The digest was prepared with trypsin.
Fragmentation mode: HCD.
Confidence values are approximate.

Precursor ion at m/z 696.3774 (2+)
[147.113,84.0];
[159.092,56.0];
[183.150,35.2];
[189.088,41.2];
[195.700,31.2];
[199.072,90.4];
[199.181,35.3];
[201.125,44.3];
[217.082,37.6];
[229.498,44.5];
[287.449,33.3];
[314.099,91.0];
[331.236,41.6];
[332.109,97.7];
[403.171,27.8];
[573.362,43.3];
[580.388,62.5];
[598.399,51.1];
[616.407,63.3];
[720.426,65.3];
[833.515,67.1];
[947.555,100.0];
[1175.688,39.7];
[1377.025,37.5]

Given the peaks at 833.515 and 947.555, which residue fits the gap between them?
A residue mass of 114.043, that of asparagine (N), matches the observed gap of 114.040.

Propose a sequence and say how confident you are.
DTDLNLFLEALK, probability 99%

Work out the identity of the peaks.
[(147.113, "y(1)"), (189.088, "a(2)"), (199.072, "b(2)-H2O"), (217.082, "b(2)"), (314.099, "b(3)-H2O"), (331.236, "y(3)"), (332.109, "b(3)"), (573.362, "y(5)"), (720.426, "y(6)"), (833.515, "y(7)"), (947.555, "y(8)")]